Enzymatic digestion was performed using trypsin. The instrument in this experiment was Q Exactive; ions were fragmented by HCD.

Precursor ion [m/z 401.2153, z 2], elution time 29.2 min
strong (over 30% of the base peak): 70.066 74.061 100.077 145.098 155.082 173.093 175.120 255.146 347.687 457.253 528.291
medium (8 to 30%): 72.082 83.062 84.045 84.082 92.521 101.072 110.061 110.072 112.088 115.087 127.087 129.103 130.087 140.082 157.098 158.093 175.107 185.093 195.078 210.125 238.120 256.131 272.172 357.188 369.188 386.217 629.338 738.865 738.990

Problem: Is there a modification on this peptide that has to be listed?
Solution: No, none.

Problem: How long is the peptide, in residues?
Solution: Length: 8 residues.

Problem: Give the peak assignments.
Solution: y1 +R 175.120 | y2 +P 272.172 | y3 +N 386.217 | y4 +A 457.253 | y5 +A 528.291 | y6 +T 629.338 | b2 +AT 173.093 | y1-NH3 158.093 | y2-NH3 255.146 | y3-NH3 369.188 | y7-NH3++ 357.188 | b2-H2O 155.082 | b3-H2O 256.131 | a2 145.098 | imm P 70.066 | imm T 74.061 | imm R-NH3 112.088

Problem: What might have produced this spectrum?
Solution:
1) ATTAANPR (confidence 0.99)

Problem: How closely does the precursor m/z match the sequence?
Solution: Calculation gives m/z 401.2143, hence an error of +2.5 ppm.